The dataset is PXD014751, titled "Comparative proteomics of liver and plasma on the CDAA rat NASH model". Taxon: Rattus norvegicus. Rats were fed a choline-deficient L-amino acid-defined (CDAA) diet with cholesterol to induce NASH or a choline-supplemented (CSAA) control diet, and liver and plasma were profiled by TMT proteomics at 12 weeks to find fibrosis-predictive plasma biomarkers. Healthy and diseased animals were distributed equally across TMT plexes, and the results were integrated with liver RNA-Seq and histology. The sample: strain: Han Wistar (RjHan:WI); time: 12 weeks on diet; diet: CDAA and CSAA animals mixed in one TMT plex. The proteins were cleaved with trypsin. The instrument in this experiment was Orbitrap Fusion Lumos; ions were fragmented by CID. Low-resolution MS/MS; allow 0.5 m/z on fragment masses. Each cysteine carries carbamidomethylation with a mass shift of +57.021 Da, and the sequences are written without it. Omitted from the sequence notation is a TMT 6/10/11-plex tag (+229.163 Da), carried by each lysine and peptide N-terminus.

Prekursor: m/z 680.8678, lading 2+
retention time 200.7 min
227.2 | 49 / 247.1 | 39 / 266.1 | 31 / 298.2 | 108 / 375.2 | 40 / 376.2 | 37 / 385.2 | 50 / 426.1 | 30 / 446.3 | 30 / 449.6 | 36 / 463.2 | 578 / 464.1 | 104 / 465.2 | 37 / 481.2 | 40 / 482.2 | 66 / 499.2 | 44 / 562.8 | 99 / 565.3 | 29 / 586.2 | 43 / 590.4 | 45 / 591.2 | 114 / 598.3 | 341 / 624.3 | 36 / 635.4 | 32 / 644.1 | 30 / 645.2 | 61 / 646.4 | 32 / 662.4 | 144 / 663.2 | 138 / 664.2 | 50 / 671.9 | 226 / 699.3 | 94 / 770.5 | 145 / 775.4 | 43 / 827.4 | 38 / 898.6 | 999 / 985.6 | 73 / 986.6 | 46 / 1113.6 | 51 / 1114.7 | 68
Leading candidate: DQILAGAPEAF (firm, 99%)
Modified residues: only the fixed ones | Theoretical neutral mass: 1359.7237 Da | Mass error: -2.0 ppm | Bond coverage: 5 of 10 | Source protein: Mannose-1-phosphate guanylyltransferase regulatory subunit alpha (Gmppa, Q5XIC1) | Residues: 100-110 | Neutral mass: 1359.721 Da | Termini: one end was not made by the enzyme
Ions assigned: 463.2 -> y4+ | 464.1 -> y4+ iso1 | 586.2 -> b3+ | 591.2 -> y6+ | 662.4 -> y7+ | 671.9 -> precursor-H2O++ | 699.3 -> b4+ | 770.5 -> b5+ | 775.4 -> y8+ | 827.4 -> b6+ | 898.6 -> b7+